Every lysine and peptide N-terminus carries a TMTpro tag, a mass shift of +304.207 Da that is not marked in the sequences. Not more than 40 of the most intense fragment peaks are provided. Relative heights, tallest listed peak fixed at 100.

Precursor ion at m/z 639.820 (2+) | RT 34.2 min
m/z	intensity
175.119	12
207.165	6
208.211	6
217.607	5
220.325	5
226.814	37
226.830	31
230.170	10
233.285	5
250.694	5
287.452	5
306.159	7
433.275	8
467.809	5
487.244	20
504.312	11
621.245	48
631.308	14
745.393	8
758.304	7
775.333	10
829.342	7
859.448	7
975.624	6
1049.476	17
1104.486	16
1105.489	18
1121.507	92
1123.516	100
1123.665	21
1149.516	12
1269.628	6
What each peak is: 621.245 y(4)-NH3, 487.244 b(5)++, 631.308 parent-NH3++, 175.119 y(1), 504.312 b(2), 775.333 y(5), 433.275 b(1), 829.342 y(6)-NH3, 306.159 y(2), 758.304 y(5)-NH3, 859.448 b(4)
Proposed sequence: QAHW(+31.99)NMR - fairly confident, 90%
Chemical formula: C48[13C]7H84N16[15N]2O15S
Calculated monoisotopic mass: 1277.6260 Da
Matched intensity: 27%
Bond coverage: 5 of 6
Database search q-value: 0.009
Observed mass: 1277.625 Da

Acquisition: Proteins were digested with trypsin. The instrument used was Orbitrap Fusion Lumos.